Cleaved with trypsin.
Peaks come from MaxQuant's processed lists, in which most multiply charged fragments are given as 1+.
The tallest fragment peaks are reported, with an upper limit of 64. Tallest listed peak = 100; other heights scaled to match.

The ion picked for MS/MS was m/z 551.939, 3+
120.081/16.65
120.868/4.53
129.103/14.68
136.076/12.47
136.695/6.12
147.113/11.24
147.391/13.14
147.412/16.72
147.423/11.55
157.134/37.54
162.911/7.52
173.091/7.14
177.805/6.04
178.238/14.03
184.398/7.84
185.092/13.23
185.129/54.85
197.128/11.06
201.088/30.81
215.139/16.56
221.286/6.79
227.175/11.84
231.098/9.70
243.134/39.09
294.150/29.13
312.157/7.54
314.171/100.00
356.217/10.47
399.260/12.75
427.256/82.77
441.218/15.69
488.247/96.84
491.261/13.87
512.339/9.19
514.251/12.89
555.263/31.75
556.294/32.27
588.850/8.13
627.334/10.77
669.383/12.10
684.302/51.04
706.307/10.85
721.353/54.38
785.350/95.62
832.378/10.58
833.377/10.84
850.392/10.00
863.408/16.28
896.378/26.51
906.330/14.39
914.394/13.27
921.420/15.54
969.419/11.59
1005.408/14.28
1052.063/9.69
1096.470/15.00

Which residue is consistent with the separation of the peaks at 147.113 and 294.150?
Gap: 147.037 | Match: methionine (M) with oxidation | Residue mass: 147.035

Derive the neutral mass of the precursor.
Multiplying (m/z − 1.00728) by 3 gives a neutral mass of 1652.795 Da.

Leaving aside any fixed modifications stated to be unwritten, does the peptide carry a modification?
Yes. Modification entry: oxidation on M13.

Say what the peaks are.
147.113 (y1); 294.150 (y2); 441.218 (y3); 555.263 (y4); 684.302 (y5); 785.350 (y6); 914.394 (y7); 185.129 (b2); 314.171 (b3); 427.256 (b4); 669.383 (b6); 129.103 (y1-H2O); 491.261 (y4-CH4SO); 721.353 (y6-CH4SO); 850.392 (y7-CH4SO); 896.378 (y7-H2O); 1096.470 (y9-H2O); 157.134 (a2); 399.260 (a4); 173.091 (internal AE-CO); 201.088 (internal AE); 215.139 (internal EI-CO); 227.175 (internal II); 231.098 (internal ET); 243.134 (internal EI); 356.217 (internal EII); 120.081 (imm F)

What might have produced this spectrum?
IAEIIEAETENFM[+15.9949]K
Probability: 99%
Lower-ranked matches: none close

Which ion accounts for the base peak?
The peak at m/z 314.171 belongs to b3, i.e. the first 3 residues (IAE), charge 1+.